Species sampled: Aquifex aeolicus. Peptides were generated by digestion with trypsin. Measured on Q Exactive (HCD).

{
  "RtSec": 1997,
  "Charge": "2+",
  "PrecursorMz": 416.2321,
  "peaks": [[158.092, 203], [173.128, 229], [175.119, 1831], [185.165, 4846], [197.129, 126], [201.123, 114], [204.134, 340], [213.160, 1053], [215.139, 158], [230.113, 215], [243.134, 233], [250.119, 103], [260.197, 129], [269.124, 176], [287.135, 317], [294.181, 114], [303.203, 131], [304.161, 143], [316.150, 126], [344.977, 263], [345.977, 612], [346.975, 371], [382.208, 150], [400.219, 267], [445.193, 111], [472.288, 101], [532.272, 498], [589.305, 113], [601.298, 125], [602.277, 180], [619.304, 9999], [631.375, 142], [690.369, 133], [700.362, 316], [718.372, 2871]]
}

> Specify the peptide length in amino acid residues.
7 residues in total.

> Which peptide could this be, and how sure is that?
1. IVSDLER (confident)

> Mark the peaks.
y5 619.304, a2 185.165, y6 718.372, y1 175.119, b2 213.160, y4 532.272, y2-NH3 287.135, y6-H2O 700.362, y3-NH3 400.219, internal LE 243.134, y1-NH3 158.092, y5-NH3 602.277, internal LE-CO 215.139, y2 304.161, internal SDL 316.150, y5-H2O 601.298, internal SDLE 445.193